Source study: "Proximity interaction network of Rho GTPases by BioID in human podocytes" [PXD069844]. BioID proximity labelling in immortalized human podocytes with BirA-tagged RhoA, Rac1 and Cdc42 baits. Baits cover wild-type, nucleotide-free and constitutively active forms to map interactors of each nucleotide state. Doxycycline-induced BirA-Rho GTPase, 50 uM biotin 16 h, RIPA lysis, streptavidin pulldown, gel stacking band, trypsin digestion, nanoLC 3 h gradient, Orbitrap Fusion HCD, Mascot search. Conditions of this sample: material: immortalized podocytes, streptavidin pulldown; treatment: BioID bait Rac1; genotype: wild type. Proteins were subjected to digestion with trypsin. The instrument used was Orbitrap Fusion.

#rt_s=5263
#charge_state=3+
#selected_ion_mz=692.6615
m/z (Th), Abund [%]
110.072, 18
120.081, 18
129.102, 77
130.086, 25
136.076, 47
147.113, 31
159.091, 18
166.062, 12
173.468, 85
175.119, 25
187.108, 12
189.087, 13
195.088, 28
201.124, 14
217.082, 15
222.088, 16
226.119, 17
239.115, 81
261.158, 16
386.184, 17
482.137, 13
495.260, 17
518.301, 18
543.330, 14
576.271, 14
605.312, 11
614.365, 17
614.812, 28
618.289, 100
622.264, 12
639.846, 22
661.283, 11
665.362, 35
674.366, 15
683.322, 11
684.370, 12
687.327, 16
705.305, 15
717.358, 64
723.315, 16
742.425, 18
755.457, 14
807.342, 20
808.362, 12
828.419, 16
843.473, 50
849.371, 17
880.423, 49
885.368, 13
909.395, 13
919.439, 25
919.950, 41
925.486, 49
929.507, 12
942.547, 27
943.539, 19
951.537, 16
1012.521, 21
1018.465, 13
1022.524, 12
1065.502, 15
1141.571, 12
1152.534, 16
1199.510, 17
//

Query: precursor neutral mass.
2074.963 Da, the result of (m/z minus 1.00728) times 3.

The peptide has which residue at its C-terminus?
Residue: lysine (K).

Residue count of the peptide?
Residue count: 17.

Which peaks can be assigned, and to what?
110.072 [Imm-H] | 120.081 [Imm-F] | 129.102 [y1-H2O+] | 130.086 [y1-NH3+] | 136.076 [Imm-Y] | 147.113 [y1+] | 239.115 [b2+] | 261.158 [y2+] | 386.184 [b3+] | 495.260 [y4+] | 665.362 [y6+] | 807.342 [b6+] | 828.419 [y7+] | 919.439 [y15++] | 925.486 [y8+] | 1012.521 [y9+] | 1141.571 [y10+]

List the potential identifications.
THFEYEKESPYGLSFNK - confident

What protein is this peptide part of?
Tight junction protein 1 (TJP1, Q07157), residues 523 to 539.

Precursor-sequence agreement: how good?
Theoretical m/z = 692.6618, thus error = -0.5 ppm.

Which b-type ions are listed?
b2, b3 and b6.

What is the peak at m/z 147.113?
m/z 147.113: y1+, the last residue (K), charge 1+.